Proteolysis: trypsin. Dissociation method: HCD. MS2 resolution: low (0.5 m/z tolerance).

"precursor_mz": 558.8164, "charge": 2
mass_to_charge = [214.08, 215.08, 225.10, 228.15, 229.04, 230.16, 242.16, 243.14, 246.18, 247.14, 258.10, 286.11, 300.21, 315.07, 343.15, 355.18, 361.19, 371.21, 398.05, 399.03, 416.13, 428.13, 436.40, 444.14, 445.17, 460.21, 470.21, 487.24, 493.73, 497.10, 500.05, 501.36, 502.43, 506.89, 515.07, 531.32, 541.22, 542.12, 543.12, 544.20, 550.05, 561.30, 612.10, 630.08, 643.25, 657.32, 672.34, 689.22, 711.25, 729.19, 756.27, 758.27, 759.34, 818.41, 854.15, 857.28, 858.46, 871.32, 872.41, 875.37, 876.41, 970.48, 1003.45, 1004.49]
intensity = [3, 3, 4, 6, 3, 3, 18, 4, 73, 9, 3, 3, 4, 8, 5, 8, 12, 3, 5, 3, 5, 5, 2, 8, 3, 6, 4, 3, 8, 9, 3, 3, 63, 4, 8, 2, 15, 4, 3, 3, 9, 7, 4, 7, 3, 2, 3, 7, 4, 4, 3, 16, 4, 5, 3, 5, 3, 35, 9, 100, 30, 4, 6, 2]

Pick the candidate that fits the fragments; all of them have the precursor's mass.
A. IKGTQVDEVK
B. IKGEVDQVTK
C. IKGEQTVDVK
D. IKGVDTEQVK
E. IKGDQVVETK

Option C: IKGEQTVDVK. How many b and y ions does each candidate match? 9 for A, 8 for B, 16 for C, 10 for D and 8 for E.

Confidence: 99%
Interpreted peaks: 246.18 [y2], 361.19 [y3], 460.21 [y4], 561.30 [y5], 818.41 [y7], 875.37 [y8], 1003.45 [y9], 502.43 [y9^2], 242.16 [b2], 428.13 [b4], 657.32 [b6], 756.27 [b7], 871.32 [b8], 970.48 [b9], 228.15 [y2-18], 343.15 [y3-18], 672.34 [y6-17], 857.28 [y8-18], 225.10 [b2-17], 214.08 [a2], 550.05 [parent-18^2], 858.46 [y8-18+i], 872.41 [b8+i], 876.41 [y8+i], 1004.49 [y9+i]